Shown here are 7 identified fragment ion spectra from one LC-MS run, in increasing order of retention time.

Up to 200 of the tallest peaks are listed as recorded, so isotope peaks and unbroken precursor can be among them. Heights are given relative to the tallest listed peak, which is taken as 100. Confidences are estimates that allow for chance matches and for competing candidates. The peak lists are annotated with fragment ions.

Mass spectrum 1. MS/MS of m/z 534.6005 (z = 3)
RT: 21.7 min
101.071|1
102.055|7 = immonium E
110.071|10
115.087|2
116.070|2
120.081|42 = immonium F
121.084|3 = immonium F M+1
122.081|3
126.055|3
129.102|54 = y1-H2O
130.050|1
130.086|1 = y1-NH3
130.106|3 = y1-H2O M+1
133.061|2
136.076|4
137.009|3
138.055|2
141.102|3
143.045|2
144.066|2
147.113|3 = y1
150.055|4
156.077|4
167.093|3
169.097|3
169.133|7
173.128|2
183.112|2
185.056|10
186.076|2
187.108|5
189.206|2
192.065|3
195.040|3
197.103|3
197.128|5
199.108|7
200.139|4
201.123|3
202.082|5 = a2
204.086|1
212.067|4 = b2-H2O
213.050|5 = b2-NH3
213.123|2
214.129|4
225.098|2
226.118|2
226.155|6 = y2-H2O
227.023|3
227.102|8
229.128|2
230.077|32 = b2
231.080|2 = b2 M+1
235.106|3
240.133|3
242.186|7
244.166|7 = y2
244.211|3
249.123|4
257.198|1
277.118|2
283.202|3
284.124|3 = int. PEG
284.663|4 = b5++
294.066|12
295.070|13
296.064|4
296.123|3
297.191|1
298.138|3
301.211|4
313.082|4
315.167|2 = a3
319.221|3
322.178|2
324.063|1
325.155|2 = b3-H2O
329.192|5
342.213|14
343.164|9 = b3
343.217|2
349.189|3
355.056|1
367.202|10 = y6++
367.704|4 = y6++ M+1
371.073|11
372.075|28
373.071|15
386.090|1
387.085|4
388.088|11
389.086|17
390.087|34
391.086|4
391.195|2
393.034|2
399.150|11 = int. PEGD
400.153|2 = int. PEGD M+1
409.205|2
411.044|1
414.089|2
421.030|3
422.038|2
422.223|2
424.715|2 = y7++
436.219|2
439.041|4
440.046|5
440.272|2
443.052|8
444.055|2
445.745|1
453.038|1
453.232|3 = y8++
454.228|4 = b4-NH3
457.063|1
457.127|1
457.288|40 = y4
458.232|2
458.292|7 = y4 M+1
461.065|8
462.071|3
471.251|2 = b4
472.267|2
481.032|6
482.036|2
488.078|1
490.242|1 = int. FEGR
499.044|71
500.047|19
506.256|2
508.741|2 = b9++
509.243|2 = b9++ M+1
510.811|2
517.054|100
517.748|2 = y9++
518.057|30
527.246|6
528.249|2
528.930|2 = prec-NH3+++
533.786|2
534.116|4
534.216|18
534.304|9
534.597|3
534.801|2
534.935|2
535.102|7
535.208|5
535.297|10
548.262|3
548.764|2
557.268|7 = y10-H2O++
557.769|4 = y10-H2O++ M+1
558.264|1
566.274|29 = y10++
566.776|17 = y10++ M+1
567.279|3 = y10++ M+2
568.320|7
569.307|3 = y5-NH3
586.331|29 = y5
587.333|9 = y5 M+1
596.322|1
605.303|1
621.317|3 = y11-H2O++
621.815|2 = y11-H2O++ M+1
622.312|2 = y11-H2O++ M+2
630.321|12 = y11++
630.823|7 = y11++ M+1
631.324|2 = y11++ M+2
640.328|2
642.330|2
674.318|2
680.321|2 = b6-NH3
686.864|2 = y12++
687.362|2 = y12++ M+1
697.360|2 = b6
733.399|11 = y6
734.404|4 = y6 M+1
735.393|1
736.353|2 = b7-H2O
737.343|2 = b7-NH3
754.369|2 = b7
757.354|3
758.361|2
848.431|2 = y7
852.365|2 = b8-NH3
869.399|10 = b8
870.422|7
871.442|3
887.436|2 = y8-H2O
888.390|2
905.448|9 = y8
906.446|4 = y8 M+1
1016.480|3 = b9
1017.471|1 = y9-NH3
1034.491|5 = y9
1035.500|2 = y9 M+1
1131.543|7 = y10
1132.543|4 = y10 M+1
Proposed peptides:
1. DNLKPEGDFEGRPK | 99%
Monoisotopic mass: 1600.7845 Da; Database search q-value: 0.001

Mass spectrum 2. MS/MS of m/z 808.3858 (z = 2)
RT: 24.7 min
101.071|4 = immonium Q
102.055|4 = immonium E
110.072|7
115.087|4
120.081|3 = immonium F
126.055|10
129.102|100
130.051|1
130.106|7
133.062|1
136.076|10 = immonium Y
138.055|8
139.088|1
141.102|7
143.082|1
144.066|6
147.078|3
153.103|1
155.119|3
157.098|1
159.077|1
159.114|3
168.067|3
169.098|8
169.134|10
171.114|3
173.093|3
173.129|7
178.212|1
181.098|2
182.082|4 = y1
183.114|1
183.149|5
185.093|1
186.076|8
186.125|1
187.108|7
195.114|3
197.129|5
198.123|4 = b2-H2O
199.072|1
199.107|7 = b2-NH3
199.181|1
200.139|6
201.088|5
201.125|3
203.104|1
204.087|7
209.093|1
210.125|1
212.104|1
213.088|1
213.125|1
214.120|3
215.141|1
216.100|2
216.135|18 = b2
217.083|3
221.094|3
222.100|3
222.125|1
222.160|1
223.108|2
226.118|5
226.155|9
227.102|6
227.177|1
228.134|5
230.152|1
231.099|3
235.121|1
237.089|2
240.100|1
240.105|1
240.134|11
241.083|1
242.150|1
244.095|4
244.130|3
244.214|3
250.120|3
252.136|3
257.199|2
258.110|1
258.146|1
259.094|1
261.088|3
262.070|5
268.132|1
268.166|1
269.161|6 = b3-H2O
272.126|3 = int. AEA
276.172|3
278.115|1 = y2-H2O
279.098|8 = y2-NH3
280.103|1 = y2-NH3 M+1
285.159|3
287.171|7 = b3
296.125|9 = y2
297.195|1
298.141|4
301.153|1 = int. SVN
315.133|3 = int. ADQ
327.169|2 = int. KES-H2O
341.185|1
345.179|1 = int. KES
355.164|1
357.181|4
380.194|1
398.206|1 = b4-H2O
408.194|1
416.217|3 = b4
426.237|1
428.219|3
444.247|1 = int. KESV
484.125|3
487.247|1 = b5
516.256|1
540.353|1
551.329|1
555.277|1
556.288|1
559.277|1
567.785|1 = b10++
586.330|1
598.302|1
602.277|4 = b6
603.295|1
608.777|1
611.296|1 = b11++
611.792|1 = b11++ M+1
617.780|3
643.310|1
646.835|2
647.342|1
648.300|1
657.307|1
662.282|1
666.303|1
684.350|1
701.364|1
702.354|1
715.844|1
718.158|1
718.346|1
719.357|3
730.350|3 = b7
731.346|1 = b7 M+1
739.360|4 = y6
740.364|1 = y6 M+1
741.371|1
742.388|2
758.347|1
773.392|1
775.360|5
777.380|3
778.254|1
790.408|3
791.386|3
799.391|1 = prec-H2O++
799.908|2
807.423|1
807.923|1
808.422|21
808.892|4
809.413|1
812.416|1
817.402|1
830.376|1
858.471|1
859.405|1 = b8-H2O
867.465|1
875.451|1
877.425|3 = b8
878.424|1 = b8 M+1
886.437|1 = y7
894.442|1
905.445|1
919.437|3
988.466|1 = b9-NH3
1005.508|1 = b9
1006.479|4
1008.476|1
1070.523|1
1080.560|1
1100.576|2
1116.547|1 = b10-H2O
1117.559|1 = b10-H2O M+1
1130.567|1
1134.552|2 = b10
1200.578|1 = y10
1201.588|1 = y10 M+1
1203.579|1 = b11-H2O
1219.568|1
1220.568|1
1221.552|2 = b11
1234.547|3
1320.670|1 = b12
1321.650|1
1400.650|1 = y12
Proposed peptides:
1. SKAEADQFKESVNY | 99%
Monoisotopic mass: 1614.7526 Da; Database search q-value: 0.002

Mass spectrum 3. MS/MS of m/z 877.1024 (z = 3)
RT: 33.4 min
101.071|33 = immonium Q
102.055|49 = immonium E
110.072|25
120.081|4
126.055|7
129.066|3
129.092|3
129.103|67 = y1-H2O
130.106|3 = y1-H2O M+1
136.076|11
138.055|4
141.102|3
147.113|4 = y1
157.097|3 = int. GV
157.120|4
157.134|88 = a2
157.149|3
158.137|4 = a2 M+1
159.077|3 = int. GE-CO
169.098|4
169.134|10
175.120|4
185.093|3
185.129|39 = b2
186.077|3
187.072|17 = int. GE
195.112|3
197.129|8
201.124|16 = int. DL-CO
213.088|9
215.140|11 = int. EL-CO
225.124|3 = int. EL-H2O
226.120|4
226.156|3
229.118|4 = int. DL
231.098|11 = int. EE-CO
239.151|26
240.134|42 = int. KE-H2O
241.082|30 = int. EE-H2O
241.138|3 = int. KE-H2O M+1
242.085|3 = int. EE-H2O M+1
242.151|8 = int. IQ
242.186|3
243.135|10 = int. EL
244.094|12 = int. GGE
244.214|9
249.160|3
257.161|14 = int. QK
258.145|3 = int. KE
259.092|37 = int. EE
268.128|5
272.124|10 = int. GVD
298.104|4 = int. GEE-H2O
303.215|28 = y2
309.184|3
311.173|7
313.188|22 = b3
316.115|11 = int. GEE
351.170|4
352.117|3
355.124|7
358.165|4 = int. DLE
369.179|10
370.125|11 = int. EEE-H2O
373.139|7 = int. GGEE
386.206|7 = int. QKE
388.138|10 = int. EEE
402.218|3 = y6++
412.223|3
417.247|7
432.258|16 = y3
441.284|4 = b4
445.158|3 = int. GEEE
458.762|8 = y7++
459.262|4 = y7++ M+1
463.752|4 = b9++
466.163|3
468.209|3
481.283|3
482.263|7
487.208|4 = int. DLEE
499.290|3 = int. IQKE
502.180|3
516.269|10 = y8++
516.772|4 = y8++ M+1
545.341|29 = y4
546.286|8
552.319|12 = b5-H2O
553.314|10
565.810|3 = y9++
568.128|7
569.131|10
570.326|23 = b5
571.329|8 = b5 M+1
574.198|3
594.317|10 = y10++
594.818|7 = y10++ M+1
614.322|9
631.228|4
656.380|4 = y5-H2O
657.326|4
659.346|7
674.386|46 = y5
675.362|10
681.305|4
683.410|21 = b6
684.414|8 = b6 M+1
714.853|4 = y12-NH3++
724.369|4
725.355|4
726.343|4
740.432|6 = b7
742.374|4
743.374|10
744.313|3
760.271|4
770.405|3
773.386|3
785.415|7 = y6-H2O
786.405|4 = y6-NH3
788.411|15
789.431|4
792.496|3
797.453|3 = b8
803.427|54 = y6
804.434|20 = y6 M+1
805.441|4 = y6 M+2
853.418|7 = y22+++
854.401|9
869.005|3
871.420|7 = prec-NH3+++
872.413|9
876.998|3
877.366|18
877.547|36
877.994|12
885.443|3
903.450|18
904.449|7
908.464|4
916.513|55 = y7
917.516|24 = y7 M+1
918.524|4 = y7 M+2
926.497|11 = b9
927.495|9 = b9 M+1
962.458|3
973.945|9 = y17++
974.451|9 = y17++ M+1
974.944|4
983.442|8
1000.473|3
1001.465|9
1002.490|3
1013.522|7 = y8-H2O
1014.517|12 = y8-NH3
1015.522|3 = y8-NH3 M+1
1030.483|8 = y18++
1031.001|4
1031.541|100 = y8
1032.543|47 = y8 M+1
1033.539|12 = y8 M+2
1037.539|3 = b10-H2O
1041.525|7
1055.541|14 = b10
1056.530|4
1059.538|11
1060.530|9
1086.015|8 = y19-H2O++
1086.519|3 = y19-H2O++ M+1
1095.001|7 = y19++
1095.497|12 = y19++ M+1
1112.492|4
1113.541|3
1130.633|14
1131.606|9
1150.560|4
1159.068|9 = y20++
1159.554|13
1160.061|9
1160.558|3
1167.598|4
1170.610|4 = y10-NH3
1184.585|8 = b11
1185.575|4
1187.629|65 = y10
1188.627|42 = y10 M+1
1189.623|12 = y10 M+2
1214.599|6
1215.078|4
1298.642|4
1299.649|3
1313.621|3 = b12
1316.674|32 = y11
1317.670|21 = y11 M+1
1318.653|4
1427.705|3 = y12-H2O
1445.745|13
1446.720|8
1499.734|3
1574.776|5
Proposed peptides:
1. AIQKELGGEEEEEGVDLEELERK | 99%
Monoisotopic mass: 2628.2766 Da; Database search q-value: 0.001

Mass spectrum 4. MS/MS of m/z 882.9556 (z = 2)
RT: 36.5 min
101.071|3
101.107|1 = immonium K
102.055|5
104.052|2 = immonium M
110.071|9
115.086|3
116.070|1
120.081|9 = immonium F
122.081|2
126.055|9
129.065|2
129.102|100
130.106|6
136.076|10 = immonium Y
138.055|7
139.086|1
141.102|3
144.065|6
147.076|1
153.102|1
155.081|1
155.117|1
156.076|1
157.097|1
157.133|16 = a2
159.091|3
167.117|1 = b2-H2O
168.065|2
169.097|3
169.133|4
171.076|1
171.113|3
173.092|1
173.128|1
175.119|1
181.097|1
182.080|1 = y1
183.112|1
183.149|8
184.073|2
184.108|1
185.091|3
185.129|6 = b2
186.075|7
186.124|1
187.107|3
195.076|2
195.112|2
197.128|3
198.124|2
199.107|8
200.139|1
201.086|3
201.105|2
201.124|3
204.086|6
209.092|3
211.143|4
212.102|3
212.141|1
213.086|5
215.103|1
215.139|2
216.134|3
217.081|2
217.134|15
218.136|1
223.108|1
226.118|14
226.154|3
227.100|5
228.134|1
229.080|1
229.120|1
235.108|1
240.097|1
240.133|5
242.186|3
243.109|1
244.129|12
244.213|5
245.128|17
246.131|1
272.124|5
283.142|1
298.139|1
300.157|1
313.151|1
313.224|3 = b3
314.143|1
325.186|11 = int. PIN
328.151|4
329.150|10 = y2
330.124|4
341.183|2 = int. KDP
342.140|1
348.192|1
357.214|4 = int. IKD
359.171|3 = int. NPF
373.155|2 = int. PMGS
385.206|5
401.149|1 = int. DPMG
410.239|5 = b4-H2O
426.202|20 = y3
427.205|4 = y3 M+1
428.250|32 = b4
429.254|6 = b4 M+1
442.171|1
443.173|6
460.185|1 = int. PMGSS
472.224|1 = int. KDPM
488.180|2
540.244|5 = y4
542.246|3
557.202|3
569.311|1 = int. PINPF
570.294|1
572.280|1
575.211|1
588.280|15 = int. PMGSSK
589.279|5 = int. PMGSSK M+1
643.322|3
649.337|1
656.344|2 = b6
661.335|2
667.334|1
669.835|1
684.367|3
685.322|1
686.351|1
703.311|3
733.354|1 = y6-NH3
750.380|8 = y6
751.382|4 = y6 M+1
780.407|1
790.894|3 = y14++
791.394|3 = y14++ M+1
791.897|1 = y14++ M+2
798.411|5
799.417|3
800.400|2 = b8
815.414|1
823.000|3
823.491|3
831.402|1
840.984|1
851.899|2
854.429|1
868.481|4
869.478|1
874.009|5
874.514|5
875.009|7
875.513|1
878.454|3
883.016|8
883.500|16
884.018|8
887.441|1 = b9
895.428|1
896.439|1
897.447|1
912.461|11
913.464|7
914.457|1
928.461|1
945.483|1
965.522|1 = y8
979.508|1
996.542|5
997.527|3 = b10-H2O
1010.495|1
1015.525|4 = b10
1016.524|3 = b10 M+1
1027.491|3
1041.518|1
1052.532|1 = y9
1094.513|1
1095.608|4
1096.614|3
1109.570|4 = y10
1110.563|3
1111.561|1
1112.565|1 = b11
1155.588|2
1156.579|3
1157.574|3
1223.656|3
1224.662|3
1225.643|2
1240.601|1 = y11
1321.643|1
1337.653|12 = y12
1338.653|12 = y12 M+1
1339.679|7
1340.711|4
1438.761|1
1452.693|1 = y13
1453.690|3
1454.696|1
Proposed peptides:
1. AIKDPMGSSKPINPFY | 99%
Monoisotopic mass: 1763.8916 Da; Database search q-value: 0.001

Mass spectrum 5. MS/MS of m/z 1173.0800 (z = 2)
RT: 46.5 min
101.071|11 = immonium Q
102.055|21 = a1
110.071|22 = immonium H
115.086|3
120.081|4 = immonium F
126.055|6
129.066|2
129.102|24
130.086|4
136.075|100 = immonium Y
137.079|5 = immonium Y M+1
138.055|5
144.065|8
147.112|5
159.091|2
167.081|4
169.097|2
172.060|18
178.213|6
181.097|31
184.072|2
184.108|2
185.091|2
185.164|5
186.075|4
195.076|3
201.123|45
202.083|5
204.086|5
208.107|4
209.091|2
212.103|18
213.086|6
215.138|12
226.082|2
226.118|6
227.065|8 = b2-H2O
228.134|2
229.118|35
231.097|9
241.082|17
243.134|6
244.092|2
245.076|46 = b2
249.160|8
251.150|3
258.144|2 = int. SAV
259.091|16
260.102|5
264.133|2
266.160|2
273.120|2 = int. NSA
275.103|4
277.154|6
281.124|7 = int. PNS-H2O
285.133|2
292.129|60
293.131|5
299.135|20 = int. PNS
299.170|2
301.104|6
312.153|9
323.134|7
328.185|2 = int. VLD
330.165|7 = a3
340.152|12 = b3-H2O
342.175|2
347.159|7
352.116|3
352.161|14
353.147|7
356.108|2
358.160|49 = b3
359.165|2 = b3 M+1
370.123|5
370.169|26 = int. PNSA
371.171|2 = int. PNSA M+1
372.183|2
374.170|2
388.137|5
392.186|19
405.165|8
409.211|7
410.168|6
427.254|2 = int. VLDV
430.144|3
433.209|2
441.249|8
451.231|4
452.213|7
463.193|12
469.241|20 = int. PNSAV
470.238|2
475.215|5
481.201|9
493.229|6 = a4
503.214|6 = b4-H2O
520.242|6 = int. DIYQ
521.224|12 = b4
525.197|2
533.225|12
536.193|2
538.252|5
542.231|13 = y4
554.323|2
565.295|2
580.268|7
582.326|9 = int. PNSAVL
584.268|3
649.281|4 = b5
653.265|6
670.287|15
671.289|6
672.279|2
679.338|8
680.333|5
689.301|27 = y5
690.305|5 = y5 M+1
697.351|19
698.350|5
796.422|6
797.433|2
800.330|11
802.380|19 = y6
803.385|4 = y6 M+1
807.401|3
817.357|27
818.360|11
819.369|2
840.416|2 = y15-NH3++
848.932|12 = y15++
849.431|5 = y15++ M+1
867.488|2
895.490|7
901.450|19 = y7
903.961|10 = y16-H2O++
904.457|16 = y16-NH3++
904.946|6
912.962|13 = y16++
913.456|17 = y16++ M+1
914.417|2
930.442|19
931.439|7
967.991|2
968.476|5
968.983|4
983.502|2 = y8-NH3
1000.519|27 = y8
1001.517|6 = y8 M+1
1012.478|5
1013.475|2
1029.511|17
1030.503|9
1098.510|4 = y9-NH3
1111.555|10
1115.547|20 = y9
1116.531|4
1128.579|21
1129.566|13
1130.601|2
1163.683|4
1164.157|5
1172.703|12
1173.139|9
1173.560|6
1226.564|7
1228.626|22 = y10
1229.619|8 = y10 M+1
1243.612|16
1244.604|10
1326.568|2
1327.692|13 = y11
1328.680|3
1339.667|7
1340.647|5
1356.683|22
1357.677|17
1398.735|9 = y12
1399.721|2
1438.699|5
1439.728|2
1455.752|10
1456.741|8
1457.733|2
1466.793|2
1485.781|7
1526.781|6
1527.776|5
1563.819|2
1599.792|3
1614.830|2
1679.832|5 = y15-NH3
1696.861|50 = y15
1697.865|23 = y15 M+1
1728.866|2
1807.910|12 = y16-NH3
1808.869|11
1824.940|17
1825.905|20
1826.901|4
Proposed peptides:
1. EDIYQPNSAVLDVVIFHRDD | 99%
Monoisotopic mass: 2344.1335 Da; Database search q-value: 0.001

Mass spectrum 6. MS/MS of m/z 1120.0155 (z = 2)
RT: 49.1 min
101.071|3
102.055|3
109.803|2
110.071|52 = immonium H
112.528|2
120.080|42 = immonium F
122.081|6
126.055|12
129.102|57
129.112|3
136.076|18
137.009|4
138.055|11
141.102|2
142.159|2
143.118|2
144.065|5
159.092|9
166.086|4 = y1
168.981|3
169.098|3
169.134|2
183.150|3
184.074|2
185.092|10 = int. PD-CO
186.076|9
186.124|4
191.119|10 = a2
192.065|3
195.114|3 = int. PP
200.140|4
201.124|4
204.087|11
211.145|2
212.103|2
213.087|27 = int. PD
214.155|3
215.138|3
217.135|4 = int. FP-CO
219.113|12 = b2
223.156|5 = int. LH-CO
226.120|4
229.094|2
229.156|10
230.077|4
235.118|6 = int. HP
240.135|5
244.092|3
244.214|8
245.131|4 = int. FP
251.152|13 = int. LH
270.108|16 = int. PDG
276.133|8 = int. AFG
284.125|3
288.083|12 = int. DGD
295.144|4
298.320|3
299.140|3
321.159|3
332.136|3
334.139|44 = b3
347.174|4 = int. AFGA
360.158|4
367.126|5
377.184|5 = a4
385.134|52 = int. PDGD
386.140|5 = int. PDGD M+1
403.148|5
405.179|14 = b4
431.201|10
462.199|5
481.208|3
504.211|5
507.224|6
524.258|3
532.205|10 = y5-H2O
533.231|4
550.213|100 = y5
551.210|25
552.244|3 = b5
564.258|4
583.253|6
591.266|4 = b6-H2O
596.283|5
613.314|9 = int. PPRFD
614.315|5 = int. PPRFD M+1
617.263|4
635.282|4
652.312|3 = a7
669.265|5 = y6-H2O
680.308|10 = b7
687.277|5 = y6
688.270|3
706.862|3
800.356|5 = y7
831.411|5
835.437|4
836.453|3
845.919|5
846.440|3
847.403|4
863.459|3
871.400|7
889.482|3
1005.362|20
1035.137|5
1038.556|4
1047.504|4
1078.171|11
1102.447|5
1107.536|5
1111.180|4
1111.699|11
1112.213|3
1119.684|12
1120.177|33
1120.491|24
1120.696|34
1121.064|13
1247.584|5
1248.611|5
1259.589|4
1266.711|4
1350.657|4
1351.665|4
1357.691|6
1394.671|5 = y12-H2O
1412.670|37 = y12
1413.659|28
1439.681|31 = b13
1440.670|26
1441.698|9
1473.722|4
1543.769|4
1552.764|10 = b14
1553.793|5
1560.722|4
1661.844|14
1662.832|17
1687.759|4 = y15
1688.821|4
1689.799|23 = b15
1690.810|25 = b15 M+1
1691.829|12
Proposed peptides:
1. FADAFGAFPPRFDLHPDGDF | 99%
Monoisotopic mass: 2238.0171 Da; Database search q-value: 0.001

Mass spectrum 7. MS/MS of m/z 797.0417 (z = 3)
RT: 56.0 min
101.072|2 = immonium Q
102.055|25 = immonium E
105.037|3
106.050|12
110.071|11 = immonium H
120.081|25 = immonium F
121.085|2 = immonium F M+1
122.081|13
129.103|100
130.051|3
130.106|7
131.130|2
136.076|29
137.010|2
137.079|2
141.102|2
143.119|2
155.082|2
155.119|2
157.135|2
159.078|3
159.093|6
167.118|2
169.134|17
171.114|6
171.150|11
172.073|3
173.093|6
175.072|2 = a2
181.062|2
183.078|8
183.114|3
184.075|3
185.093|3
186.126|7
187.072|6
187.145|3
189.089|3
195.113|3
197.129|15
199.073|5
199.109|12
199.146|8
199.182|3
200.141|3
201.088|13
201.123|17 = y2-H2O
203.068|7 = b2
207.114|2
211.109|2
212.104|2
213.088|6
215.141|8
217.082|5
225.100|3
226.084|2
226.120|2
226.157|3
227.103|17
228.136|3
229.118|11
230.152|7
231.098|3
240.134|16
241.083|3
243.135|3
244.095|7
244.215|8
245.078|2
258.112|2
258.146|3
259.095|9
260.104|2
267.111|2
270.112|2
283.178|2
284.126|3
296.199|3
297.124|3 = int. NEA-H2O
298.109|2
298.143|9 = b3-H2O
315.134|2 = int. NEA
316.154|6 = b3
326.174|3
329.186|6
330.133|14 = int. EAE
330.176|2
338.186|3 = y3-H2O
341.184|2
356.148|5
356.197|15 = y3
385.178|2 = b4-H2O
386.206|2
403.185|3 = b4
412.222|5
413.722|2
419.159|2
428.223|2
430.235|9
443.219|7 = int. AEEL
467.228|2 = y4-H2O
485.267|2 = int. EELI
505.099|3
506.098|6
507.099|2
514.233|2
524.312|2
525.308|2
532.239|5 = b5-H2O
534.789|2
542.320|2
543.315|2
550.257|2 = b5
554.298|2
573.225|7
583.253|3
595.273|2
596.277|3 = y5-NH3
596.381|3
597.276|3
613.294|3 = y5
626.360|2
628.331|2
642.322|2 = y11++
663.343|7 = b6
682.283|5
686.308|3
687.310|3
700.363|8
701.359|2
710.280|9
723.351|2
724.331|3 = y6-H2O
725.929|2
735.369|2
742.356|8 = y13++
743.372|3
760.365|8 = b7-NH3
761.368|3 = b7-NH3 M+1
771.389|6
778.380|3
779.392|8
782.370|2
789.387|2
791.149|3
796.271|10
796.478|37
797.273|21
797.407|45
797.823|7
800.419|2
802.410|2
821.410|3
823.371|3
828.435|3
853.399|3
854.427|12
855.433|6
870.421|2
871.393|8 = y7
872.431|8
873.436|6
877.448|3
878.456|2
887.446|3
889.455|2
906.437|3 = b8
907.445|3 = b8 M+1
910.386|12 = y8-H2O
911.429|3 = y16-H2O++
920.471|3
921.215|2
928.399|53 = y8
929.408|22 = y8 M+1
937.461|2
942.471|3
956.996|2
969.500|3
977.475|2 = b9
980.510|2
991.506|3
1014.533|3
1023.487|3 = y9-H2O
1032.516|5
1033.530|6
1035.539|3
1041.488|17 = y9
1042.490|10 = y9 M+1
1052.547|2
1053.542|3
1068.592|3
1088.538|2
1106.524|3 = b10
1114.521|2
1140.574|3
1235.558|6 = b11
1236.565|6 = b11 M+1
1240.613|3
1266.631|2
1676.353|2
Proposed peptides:
1. SDLSFLNEAEELIGEEQEHSL | 99%
Monoisotopic mass: 2388.0969 Da; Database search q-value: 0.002

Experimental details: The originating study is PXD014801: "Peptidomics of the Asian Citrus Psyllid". The sample was obtained from Diaphorina citri. Enzyme field: none; sample not digested. Run on Orbitrap Fusion Lumos.